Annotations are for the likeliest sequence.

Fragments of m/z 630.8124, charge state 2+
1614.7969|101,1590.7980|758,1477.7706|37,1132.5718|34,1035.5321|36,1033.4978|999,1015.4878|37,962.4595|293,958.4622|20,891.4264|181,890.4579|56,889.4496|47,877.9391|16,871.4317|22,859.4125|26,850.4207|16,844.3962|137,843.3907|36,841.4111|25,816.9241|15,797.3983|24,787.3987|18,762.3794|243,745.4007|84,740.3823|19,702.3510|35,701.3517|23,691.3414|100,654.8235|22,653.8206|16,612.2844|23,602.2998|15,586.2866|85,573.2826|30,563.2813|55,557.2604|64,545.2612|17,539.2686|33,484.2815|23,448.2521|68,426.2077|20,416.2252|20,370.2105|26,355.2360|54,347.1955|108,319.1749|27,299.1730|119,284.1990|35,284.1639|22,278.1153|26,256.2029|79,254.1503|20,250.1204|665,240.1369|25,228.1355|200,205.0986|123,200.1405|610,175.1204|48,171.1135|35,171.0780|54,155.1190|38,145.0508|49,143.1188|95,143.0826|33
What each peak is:
- y_1 +R, 175.1204
- y_4 +TAT, 448.2521
- y_5 +D, 563.2813
- y_6 +Q, 691.3414
- y_7 +A, 762.3794
- y_8 +E, 891.4264
- y_9 +A, 962.4595
- y_10 +A, 1033.4978
- y_11 +V, 1132.5718
- b_2 +(cam)-AV, 228.1355
- b_3 +A, 299.1730
- b_4 +A, 370.2105
- y_10-18, 1015.4878
- a_2, 200.1405
- int(AA), 143.0826
- int(VA-28), 143.1188
- int(VA), 171.1135
Assignment: (cam)-AVAAEAQDTATR
Assignment confidence: 80%
Also possible: another sequence or form (confidence 20%)
Observed mass: 1259.610 Da

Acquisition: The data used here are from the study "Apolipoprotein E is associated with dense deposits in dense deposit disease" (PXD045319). Sample from Homo sapiens. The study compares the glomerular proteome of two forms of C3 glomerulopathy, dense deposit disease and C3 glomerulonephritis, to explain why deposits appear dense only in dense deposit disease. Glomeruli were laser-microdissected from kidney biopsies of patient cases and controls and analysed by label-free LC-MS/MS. Conditions of this sample: material: laser-microdissected glomeruli (FFPE kidney biopsy); clinical group: C3 glomerulonephritis. Digest: trypsin.